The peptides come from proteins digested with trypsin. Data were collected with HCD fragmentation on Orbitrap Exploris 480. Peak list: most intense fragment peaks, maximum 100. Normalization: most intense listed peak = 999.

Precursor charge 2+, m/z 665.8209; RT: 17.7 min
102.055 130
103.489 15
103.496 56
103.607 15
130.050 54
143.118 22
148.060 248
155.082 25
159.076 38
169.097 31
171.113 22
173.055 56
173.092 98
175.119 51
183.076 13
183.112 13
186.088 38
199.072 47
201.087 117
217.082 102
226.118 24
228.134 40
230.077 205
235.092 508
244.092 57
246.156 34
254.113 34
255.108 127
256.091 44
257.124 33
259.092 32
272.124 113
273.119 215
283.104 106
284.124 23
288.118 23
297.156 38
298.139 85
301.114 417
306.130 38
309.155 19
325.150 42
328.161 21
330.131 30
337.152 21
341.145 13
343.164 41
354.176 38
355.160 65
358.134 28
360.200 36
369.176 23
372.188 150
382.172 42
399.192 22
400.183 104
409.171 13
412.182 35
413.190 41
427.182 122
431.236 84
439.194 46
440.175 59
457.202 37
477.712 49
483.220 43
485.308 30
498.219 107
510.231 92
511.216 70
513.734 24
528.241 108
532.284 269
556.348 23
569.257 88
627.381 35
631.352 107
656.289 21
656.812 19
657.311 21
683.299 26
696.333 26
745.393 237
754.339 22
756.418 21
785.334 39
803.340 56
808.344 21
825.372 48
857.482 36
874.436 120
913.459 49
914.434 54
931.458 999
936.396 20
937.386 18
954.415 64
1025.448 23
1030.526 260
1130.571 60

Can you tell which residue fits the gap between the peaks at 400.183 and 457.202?
Between the peaks lies a gap of 57.019, matching glycine (G), for which the residue mass is 57.021.

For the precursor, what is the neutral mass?
The calculation (m/z − 1.00728) × 2 returns 1329.627 Da.

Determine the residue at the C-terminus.
The residue is arginine (R).

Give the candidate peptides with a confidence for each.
{"GDGAVGENVTANAR": "99%"}

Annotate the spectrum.
| m/z | ion |
|---|---|
| 931.458 | y9 |
| 301.114 | b4 |
| 532.284 | y5 |
| 1030.526 | y10 |
| 745.393 | y7 |
| 273.119 | a4 |
| 230.077 | b3 |
| 372.188 | a5 |
| 102.055 | imm(E) |
| 874.436 | y8 |
| 631.352 | y6 |
| 283.104 | b4-H2O |
| 400.183 | b5 |
| 173.092 | internal TA |
| 431.236 | y4 |
| 954.415 | b11-NH3 |
| 244.092 | internal EN |
| 173.055 | b2 |
| 914.434 | y9-NH3 |
| 175.119 | y1 |
| 439.194 | b6-H2O |
| 382.172 | b5-H2O |
| 228.134 | internal GAV |
| 186.088 | internal AN |
| 457.202 | b6 |
| 360.200 | y3 |
| 246.156 | y2 |
| 257.124 | internal ANA |
| 155.082 | internal TA-H2O |
| 171.113 | internal AV |
| 143.118 | internal AV-CO |
| 657.311 | parent-NH3^2 |
| 656.812 | parent-H2O^2 |
Another precursor seems to contribute: EAAANAPAEEAASE/2 at m/z 665.79, with y1 148.060, b2 201.087, y2 235.092, b3 272.124, y3 306.130, b6 528.241, b8 696.333, y8 803.340, b9 825.372, b11 1025.448